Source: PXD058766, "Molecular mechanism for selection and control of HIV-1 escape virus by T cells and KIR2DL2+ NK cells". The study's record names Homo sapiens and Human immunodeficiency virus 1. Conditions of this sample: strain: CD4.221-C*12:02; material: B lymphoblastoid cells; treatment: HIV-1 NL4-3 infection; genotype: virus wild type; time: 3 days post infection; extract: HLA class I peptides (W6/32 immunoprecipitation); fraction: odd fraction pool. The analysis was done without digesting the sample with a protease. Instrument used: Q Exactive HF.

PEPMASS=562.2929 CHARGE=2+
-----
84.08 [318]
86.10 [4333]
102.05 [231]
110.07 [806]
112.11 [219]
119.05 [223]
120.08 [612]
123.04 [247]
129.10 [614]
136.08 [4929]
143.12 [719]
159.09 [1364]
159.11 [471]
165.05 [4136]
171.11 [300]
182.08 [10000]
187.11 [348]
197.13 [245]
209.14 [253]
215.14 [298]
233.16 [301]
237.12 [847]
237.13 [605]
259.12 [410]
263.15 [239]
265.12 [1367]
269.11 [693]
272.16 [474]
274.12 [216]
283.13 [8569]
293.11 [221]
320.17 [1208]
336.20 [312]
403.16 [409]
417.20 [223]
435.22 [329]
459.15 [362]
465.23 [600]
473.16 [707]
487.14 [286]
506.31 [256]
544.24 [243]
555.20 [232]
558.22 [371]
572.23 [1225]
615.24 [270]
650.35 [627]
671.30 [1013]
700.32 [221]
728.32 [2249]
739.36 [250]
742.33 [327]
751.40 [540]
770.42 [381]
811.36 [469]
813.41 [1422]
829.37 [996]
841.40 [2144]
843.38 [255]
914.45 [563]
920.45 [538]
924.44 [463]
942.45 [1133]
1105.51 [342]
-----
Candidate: VSWTGKPVSY (high)
Modified residues: none
Mass error: +0.3 ppm
Backbone bonds with an ion: 6 of 9
Taxon: Homo sapiens
Order not shown by the fragments: V1-S2, G5-K6, P7-V8
Identified fragments:
imm(K-NH3): 84.08
imm(Y): 136.08
imm(W): 159.09
a2+: 159.11
y1+: 182.08
b2+: 187.11
y2+: 269.11
y4+: 465.23
y6+: 650.35
y7+: 751.40
y8-NH3+: 920.45